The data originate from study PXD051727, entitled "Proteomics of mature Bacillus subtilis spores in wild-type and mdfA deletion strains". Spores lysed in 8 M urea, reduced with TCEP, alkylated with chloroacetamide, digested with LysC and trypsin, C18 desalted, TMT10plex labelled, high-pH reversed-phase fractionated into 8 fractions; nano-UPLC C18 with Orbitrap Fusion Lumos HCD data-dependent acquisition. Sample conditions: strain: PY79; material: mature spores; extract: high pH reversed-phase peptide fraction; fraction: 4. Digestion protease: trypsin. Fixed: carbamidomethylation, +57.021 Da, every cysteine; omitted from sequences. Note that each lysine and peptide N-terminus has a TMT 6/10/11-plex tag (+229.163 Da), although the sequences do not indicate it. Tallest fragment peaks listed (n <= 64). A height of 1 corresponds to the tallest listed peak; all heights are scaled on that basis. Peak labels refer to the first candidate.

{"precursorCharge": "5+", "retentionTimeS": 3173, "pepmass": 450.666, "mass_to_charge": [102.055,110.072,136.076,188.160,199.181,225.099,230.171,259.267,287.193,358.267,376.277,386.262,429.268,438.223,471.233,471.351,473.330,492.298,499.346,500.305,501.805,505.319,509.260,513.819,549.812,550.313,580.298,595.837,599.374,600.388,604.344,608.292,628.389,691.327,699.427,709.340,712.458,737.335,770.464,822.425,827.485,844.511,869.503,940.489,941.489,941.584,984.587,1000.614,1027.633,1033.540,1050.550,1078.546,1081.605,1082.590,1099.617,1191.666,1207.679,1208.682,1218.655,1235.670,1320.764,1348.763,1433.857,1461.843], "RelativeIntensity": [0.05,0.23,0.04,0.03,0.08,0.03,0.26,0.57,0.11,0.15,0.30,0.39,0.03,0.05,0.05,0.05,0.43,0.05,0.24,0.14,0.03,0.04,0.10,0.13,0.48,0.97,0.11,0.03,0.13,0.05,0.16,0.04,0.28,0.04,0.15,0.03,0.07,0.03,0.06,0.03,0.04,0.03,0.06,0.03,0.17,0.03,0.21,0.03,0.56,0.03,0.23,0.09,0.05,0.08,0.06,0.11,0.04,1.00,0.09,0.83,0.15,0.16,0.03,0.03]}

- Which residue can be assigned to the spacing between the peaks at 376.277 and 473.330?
  The step is 97.053; proline (P) has residue mass 97.053 and matches it.

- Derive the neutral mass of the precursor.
  2248.294 Da, found by subtracting 1.00728 from the m/z and multiplying the difference by 5.

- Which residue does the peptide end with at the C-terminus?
  The residue is lysine (K).

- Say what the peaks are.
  [(376.277, "y_1 +K"), (473.330, "y_2 +P"), (287.193, "b_1 +G"), (386.262, "b_2 +V"), (499.346, "b_3 +I"), (628.389, "b_4 +E"), (699.427, "b_5 +A"), (770.464, "b_6 +A"), (827.485, "b_7 +G"), (492.298, "b_8^2 +R"), (549.812, "b_9^2 +D"), (1235.670, "b_10 +H"), (1348.763, "b_11 +I"), (1461.843, "b_12 +I"), (1218.655, "b_10-NH3"), (358.267, "a_2"), (471.351, "a_3"), (1207.679, "a_10"), (1320.764, "a_11"), (1433.857, "a_12"), (102.055, "imm. E"), (110.072, "imm. H"), (230.171, "cleaved tag")]

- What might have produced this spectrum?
  GVIEAAGRDHIIISDPK - 0.99

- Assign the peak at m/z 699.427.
  m/z: 699.427 | Ion: b_5 | Description: the first 5 residues (GVIEA), charge 1+

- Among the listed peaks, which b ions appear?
  b1, b2, b3, b4, b5, b6, b7, b8, b9, b10, b11 and b12.

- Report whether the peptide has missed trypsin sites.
  missed=1; after R8.